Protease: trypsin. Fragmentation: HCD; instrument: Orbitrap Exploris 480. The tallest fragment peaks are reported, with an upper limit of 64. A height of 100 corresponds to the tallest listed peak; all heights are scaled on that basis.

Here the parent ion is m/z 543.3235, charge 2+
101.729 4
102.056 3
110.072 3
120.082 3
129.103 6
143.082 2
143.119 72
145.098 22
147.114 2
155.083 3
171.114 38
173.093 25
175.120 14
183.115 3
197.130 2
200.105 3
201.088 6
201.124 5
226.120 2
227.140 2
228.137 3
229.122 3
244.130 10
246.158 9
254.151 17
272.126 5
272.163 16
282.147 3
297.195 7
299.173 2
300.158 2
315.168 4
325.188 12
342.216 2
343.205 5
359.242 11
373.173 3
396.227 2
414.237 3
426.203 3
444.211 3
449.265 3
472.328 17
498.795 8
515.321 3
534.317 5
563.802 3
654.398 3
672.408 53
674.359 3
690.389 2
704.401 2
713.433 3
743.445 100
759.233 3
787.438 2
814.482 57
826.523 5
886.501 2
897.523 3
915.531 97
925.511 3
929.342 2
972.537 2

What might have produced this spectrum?
AVTAAEALLAR, probability 0.99

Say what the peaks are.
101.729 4 unassigned
102.056 3 imm(E)
110.072 3 unassigned
120.082 3 unassigned
129.103 6 unassigned
143.082 2 int(AA)
143.119 72 a2
145.098 22 int(TA-CO)
147.114 2 unassigned
155.083 3 int(TA-H2O)
171.114 38 b2
173.093 25 int(TA)
175.120 14 y1
183.115 3 int(VT-H2O)
197.130 2 unassigned
200.105 3 unassigned
201.088 6 int(AE)
201.124 5 int(VT)
226.120 2 int(TAA-H2O)
227.140 2 unassigned
228.137 3 unassigned
229.122 3 unassigned
244.130 10 int(TAA)
246.158 9 y2
254.151 17 b3-H2O
272.126 5 int(AAE)
272.163 16 b3
282.147 3 unassigned
297.195 7 unassigned
299.173 2 unassigned
300.158 2 unassigned
315.168 4 unassigned
325.188 12 b4-H2O
342.216 2 y3-NH3
343.205 5 unassigned
359.242 11 y3
373.173 3 int(TAAE)
396.227 2 b5-H2O
414.237 3 b5
426.203 3 unassigned
444.211 3 unassigned
449.265 3 y9-H2O^2
472.328 17 y4
498.795 8 y10-H2O^2
515.321 3 unassigned
534.317 5 precursor-H2O^2
563.802 3 unassigned
654.398 3 y6-H2O
672.408 53 y6
674.359 3 unassigned
690.389 2 unassigned
704.401 2 unassigned
713.433 3 unassigned
743.445 100 y7
759.233 3 unassigned
787.438 2 unassigned
814.482 57 y8
826.523 5 unassigned
886.501 2 unassigned
897.523 3 y9-H2O
915.531 97 y9
925.511 3 unassigned
929.342 2 unassigned
972.537 2 unassigned

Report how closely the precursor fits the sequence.
From the calculated m/z, 543.3193, an error of +7.7 ppm follows.

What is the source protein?
Thioredoxin domain-containing protein (C3Y92_11335, A0A4P6HKX5, Solidesulfovibrio carbinolicus), residues 453 to 463.

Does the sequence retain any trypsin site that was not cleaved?
None present.

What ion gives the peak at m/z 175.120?
m/z 175.120, ion y1, the last residue (R), charge 1+.